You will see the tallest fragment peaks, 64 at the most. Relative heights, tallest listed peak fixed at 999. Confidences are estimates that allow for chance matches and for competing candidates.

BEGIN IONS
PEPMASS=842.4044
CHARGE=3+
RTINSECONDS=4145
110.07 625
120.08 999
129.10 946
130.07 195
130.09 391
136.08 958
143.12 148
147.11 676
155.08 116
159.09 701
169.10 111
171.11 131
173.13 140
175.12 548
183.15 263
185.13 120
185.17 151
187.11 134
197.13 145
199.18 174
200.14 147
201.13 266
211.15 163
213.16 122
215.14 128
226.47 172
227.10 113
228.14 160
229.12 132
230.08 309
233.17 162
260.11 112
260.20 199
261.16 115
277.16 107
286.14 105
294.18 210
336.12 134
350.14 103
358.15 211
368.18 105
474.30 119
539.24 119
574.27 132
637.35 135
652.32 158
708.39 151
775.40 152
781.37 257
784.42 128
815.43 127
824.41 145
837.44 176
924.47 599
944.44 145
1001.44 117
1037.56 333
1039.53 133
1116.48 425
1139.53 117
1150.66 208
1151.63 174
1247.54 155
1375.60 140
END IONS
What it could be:
  MVHNGIEYGDMQLISEAYDVLK 0.90
Molecular formula: C111H173N27O36S2; Calculated monoisotopic mass: 2524.1978 Da; Precursor mass error: -2.5 ppm; Matched intensity: 49%; Bonds covered: 17 of 21; Residues whose order the peaks leave open: M1-H3, N4-G5, D19-V20
Identified fragments: 110.07 imm(H), 129.10 y1-H2O, 130.09 y1-NH3, 136.08 imm(Y), 147.11 y1, 260.20 y2, 336.12 internal-YGD, 350.14 internal-EYG, 368.18 b3, 474.30 y4, 539.24 b5, 637.35 y5, 652.32 b6, 708.39 y6, 781.37 b7, 837.44 y7, 924.47 y8, 944.44 b8, 1001.44 b9, 1037.56 y9, 1116.48 b10, 1139.53 y20-NH3²⁺, 1150.66 y10, 1247.54 b11, 1375.60 b12

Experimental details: Proteolytic enzyme: trypsin. These are HCD spectra.